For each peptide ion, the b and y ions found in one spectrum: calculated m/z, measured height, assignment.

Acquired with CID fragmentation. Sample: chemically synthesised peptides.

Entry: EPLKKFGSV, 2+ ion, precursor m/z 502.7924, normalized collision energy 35
205.118 [3%][y2]  227.103 [2%][b2]  262.140 [3%][y3]  333.203 [2%][y6(2+)]  340.187 [1%][b3]
389.745 [22%][y7(2+)]  400.737 [1%][b7(2+)]  409.208 [5%][y4]  438.271 [100%][y8(2+)]  444.253 [45%][b8(2+)]
468.282 [1%][b4]  537.303 [17%][y5]  596.377 [1%][b5]  665.398 [8%][y6]  743.445 [1%][b6]
778.482 [5%][y7]  800.466 [1%][b7]  875.535 [1%][y8]  887.499 [2%][b8]

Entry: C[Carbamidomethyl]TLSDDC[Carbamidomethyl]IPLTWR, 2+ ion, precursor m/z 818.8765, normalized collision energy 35
262.086 [2%][b2]  361.198 [5%][y2]  375.170 [4%][b3]  393.237 [1%][y6(2+)]  462.202 [10%][b4]
462.246 [10%][y3]  473.252 [1%][y7(2+)]  575.330 [2%][y4]  577.229 [3%][b5]  588.279 [1%][y9(2+)]
672.383 [100%][y5]  688.337 [4%][y11(2+)]  692.256 [4%][b6]  738.861 [1%][y12(2+)]  785.467 [7%][y6]
852.286 [3%][b7]  945.497 [7%][y7]  965.370 [24%][b8]  1060.524 [7%][y8]  1062.423 [1%][b9]
1175.507 [13%][b10]  1175.551 [13%][y9]  1262.583 [14%][y10]  1276.555 [4%][b11]  1375.667 [5%][y11]
1462.634 [2%][b12]

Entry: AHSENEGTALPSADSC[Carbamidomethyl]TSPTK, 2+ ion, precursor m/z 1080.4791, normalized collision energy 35
345.213 [1%][y3]  425.178 [1%][b4]  432.245 [1%][y4]  533.293 [1%][y5]  539.221 [1%][b5]
632.298 [1%][y12(2+)]  633.291 [1%][b13(2+)]  667.816 [1%][y13(2+)]  668.263 [4%][b6]  693.324 [1%][y6]
725.285 [1%][b7]  780.356 [12%][y7]  811.372 [1%][y16(2+)]  814.336 [1%][b16(2+)]  826.333 [4%][b8]
868.394 [1%][y17(2+)]  895.383 [4%][y8]  897.370 [14%][b9]  908.376 [1%][b18(2+)]  932.915 [1%][y18(2+)]
956.903 [1%][b19(2+)]  966.420 [3%][y9]  976.431 [2%][y19(2+)]  1007.426 [1%][b20(2+)]  1010.454 [60%][b10]
1044.961 [2%][y20(2+)]  1053.452 [4%][y10]  1107.506 [1%][b11]  1150.505 [100%][y11]  1194.539 [1%][b12]
1263.589 [21%][y12]  1265.576 [3%][b13]  1334.626 [11%][y13]  1380.603 [7%][b14]  1435.673 [2%][y14]
1467.635 [1%][b15]  1492.695 [12%][y15]  1621.737 [3%][y16]  1627.665 [1%][b16]  1728.713 [1%][b17]
1735.780 [3%][y17]  1815.745 [1%][b18]  1864.823 [2%][y18]  1951.855 [4%][y19]

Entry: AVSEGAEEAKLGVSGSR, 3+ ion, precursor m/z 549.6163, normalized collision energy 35
160.090 [1%][y3(2+)]  171.113 [3%][b2]  175.119 [1%][y1]  203.606 [1%][y4(2+)]  253.140 [1%][y5(2+)]
258.145 [1%][b3]  262.151 [1%][y2]  281.651 [1%][y6(2+)]  319.172 [5%][y3]  338.193 [1%][y7(2+)]
387.187 [1%][b4]  402.240 [1%][y8(2+)]  406.204 [7%][y4]  437.759 [3%][y9(2+)]  444.209 [1%][b5]
486.735 [5%][b10(2+)]  502.280 [2%][y10(2+)]  505.273 [3%][y5]  515.246 [1%][b6]  562.294 [7%][y6]
566.801 [3%][y11(2+)]  571.788 [3%][b12(2+)]  602.320 [2%][y12(2+)]  621.322 [7%][b13(2+)]  630.831 [14%][y13(2+)]
644.289 [1%][b7]  664.838 [6%][b14(2+)]  675.378 [2%][y7]  693.349 [1%][b15(2+)]  695.352 [5%][y14(2+)]
736.865 [1%][b16(2+)]  738.868 [100%][y15(2+)]  773.331 [1%][b8]  803.473 [1%][y8]  844.368 [1%][b9]
874.510 [1%][y9]  972.463 [1%][b10]  1085.547 [1%][b11]  1142.569 [1%][b12]

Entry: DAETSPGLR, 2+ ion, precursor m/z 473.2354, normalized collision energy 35
175.119 [4%][y1]  187.071 [30%][b2]  221.642 [3%][y4(2+)]  265.158 [1%][y5(2+)]  288.203 [5%][y2]
316.114 [39%][b3]  345.224 [2%][y3]  380.203 [36%][y7(2+)]  415.722 [2%][y8(2+)]  417.162 [35%][b4]
442.277 [79%][y4]  504.194 [28%][b5]  529.309 [53%][y5]  601.246 [1%][b6]  630.357 [100%][y6]
658.268 [1%][b7]  759.400 [38%][y7]  771.352 [4%][b8]

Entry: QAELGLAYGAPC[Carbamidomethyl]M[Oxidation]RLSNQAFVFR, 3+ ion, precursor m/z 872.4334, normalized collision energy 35
322.187 [1%][y2]  329.146 [5%][b3]  384.214 [1%][y6(2+)]  421.256 [1%][y3]  441.235 [1%][y7(2+)]
442.230 [3%][b4]  499.251 [5%][b5]  541.293 [1%][y9(2+)]  568.324 [5%][y4]  612.335 [7%][b6]
619.344 [4%][y10(2+)]  639.361 [2%][y5]  683.372 [12%][b7]  692.861 [4%][y11(2+)]  767.420 [4%][y6]
821.403 [100%][y13(2+)]  824.403 [3%][b15(2+)]  846.436 [32%][b8]  856.922 [41%][y14(2+)]  867.919 [1%][b16(2+)]
881.463 [5%][y7]  885.432 [81%][y15(2+)]  903.457 [7%][b9]  924.940 [2%][b17(2+)]  966.964 [98%][y16(2+)]
968.495 [1%][y8]  974.494 [13%][b10]  988.969 [2%][b18(2+)]  1002.483 [88%][y17(2+)]  1024.488 [2%][b19(2+)]
1059.025 [19%][y18(2+)]  1071.547 [1%][b11]  1081.579 [1%][y9]  1087.535 [57%][y19(2+)]  1144.077 [33%][y20(2+)]
1147.556 [2%][b21(2+)]  1208.599 [24%][y21(2+)]  1231.578 [1%][b12]  1378.613 [1%][b13]

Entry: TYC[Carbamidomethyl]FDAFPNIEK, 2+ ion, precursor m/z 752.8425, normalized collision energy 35
265.118 [6%][b2]  276.155 [6%][y2]  389.239 [2%][y3]  409.724 [1%][y7(2+)]  425.149 [11%][b3]
467.237 [1%][y8(2+)]  503.282 [7%][y4]  540.772 [1%][y9(2+)]  572.217 [5%][b4]  600.335 [100%][y5]
620.787 [84%][y10(2+)]  687.244 [15%][b5]  702.319 [4%][y11(2+)]  747.404 [12%][y6]  758.281 [1%][b6]
818.441 [24%][y7]  905.350 [35%][b7]  933.468 [38%][y8]  1002.403 [2%][b8]  1080.536 [44%][y9]
1116.446 [2%][b9]  1229.530 [14%][b10]  1240.567 [37%][y10]  1358.572 [6%][b11]  1403.630 [1%][y11]

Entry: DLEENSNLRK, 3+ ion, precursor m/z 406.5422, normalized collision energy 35
147.113 [1%][y1]  152.111 [1%][y2(2+)]  208.653 [1%][y3(2+)]  229.118 [10%][b2]  265.674 [1%][y4(2+)]
303.214 [1%][y2]  309.190 [1%][y5(2+)]  358.161 [1%][b3]  366.212 [3%][y6(2+)]  416.298 [1%][y3]
430.733 [15%][y7(2+)]  487.203 [4%][b4]  495.254 [100%][y8(2+)]  530.341 [1%][y4]  536.257 [1%][b9(2+)]
551.796 [1%][y9(2+)]  601.246 [1%][b5]  617.373 [1%][y5]  688.278 [1%][b6]  731.416 [1%][y6]
802.321 [1%][b7]